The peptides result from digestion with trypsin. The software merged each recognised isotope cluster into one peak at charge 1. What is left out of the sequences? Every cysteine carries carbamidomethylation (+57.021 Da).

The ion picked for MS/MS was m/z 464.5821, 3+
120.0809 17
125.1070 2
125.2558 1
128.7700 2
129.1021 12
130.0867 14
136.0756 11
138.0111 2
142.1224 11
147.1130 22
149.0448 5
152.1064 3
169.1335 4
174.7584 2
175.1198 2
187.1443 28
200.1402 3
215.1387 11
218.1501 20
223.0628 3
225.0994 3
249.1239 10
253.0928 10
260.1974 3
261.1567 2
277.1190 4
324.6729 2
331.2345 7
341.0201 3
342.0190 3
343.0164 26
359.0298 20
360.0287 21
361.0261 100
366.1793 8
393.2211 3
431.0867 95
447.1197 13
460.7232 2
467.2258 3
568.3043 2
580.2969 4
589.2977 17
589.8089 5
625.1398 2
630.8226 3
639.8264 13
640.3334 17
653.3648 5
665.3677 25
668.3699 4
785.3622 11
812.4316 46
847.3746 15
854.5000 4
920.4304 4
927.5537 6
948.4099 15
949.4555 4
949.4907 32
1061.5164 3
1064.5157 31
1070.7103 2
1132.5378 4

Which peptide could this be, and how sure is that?
- LTLN(+0.98)HFGNYLAK	98%

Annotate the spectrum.
812.4316 → y7
949.4907 → y8
1064.5157 → y9
187.1443 → a2
665.3677 → y6
147.1130 → y1
218.1501 → y2
589.2977 → y10(2+)
640.3334 → y11(2+) iso1
120.0809 → imm. F
130.0867 → y1-17
639.8264 → y11(2+)
129.1021 → y1-18
136.0756 → imm. Y
215.1387 → b2
366.1793 → int. LN(+0.98)H
331.2345 → y3
1061.5164 → b9
630.8226 → y11-18(2+)
467.2258 → int. TLN(+0.98)H
200.1402 → y2-18
324.6729 → y6-17(2+)

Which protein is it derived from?
procollagen-lysine 5-dioxygenase (LOC118276714, A0A9R0DFF8, Spodoptera frugiperda), residues 278 to 289; the same sequence is also encoded elsewhere (other genes: 1).

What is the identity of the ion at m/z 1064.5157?
Ion: y9. m/z: 1064.5157. Corresponds to the last 9 residues (NHFGNYLAK), charge 1+.

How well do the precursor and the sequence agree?
Referenced to the computed m/z of 464.5821, the error is 0.0 ppm.